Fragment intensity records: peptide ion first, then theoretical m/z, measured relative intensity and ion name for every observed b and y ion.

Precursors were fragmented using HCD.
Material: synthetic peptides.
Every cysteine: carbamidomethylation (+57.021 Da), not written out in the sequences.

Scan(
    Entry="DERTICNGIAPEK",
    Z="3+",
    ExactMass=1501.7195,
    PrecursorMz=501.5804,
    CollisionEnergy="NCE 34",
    mzs=np.array([147.113,187.108,222.626,245.077,251.616,276.155,308.158,373.208,388.174,401.178,444.245,473.706,502.226,557.329,614.351,615.310,629.832,694.354,728.394,775.340,888.424,946.405]),
    intensities=np.array([56,15,4,15,4,14,2,100,3,11,90,11,29,9,18,38,4,2,12,10,5,14]),
    ion=["y1+","y3++","y4++","b2+","b4++","y2+","b5++","y3+","b6++","b3+","y4+","b8++","b4+","y5+","y6+","b5+","y11++","y12++","y7+","b6+","y8+","b8+"]
)

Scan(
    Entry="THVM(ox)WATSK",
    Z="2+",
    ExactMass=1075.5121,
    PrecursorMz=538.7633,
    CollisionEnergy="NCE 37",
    mzs=np.array([147.113,234.145,239.114,335.193,338.182,371.671,406.230,485.218,488.239,592.309,671.297,739.344,742.334,838.413]),
    intensities=np.array([20,26,100,20,29,1,13,12,14,16,6,11,5,17]),
    ion=["y1+","y2+","b2+","y3+","b3+","b6++","y4+","b4+","y8++","y5+","b5+","y6+","b6+","y7+"]
)

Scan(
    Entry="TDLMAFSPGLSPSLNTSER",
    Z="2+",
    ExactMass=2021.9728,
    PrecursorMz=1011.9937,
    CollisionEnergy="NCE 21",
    mzs=np.array([330.166,532.244,679.312,766.344,903.453,990.485,1033.502,1120.534,1257.643,1344.675,1491.744,1562.781]),
    intensities=np.array([6,14,24,36,30,26,11,11,100,39,15,9]),
    ion=["b3+","b5+","b6+","b7+","y8+","y9+","b10+","b11+","y12+","y13+","y14+","y15+"]
)